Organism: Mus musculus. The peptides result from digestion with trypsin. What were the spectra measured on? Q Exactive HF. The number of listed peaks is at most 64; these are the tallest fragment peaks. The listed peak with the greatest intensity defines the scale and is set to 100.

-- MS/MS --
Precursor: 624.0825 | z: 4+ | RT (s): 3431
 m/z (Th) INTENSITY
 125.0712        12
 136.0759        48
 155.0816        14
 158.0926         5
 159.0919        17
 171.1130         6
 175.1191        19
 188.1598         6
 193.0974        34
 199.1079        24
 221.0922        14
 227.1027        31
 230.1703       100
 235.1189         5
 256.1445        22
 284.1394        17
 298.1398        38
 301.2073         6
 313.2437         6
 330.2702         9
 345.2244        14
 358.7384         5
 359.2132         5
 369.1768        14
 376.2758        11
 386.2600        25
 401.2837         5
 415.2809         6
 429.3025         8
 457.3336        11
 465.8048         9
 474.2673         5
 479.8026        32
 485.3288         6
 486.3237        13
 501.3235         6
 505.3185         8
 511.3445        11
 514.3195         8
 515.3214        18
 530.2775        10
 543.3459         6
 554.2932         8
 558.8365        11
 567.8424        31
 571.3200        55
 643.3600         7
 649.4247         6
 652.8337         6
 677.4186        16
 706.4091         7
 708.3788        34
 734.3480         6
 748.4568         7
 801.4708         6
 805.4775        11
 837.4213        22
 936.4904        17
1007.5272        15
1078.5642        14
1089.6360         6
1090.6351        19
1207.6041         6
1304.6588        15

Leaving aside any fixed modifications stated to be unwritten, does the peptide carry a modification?
Yes, the peptide has a TMT 6/10/11-plex tag on K4.

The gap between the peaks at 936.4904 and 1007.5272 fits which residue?
A difference of 71.0368 is observed; it matches alanine (A), residue mass 71.0371.

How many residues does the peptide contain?
A total of 21 residues.

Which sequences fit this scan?
GYVK(tmt)AGPWTPEAAVEHPEAVR
Estimated probability: 99%

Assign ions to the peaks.
136.0759 -> immonium Y; 158.0926 -> y1-NH3; 159.0919 -> immonium W; 175.1191 -> y1; 193.0974 -> a2; 221.0922 -> b2; 230.1703 -> cleaved tag; 298.1398 -> internal PEA; 345.2244 -> y3; 369.1768 -> internal PEAA; 474.2673 -> y4; 486.3237 -> internal K(tmt)AG; 554.2932 -> y5-NH3; 571.3200 -> y5; 649.4247 -> a4; 652.8337 -> y12^2; 677.4186 -> b4; 708.3788 -> y6; 748.4568 -> b5; 805.4775 -> b6; 837.4213 -> y7; 936.4904 -> y8; 1007.5272 -> y9; 1078.5642 -> y10; 1207.6041 -> y11; 1304.6588 -> y12

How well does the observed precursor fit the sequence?
Calculated m/z 624.0827 implies an error of -0.2 ppm.

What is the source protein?
Betaine--homocysteine S-methyltransferase 1 (Bhmt, O35490), residues 37 to 57; the same sequence is also encoded elsewhere (other genes: 1).